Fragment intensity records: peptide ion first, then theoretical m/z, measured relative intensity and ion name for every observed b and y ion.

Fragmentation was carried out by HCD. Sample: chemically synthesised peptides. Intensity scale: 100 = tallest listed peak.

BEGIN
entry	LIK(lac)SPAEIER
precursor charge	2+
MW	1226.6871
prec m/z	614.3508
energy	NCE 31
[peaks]
175.119 : 40% [y1] / 227.175 : 16% [b2] / 304.162 : 5% [y2] / 341.710 : 1% [b6^2] / 357.693 : 11% [y6^2] /
406.232 : 1% [b7^2] / 417.246 : 5% [y3] / 427.292 : 18% [b3] / 501.267 : 13% [y8^2] / 514.324 : 7% [b4] /
546.288 : 2% [y4] / 557.809 : 1% [y9^2] / 617.325 : 4% [y5] / 714.378 : 61% [y6] / 801.410 : 100% [y7] /
811.456 : 1% [b7] / 1001.526 : 80% [y8] / 1114.610 : 1% [y9]
END

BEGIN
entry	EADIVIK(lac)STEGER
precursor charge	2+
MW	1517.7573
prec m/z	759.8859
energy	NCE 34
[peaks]
175.119 : 31% [y1] / 201.087 : 4% [b2] / 304.162 : 1% [y2] / 316.114 : 44% [b3] / 361.183 : 15% [y3] /
429.198 : 19% [b4] / 439.714 : 2% [y7^2] / 490.226 : 4% [y4] / 496.256 : 3% [y8^2] / 528.266 : 13% [b5] /
591.273 : 9% [y5] / 641.350 : 2% [b6] / 678.305 : 52% [y6] / 841.467 : 2% [b7] / 878.421 : 75% [y7] /
991.505 : 100% [y8] / 1090.574 : 77% [y9] / 1203.658 : 9% [y10] / 1318.685 : 8% [y11]
END

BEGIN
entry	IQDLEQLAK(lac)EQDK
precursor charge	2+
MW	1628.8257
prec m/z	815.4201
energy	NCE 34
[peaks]
147.113 : 46% [y1] / 242.150 : 77% [b2] / 262.140 : 26% [y2] / 357.177 : 100% [b3] / 519.241 : 48% [y4] /
599.304 : 17% [b5] / 719.357 : 71% [y5] / 727.362 : 15% [b6] / 790.394 : 88% [y6] / 903.478 : 52% [y7] /
1031.537 : 40% [y8] / 1160.579 : 59% [y9] / 1388.690 : 74% [y11]
END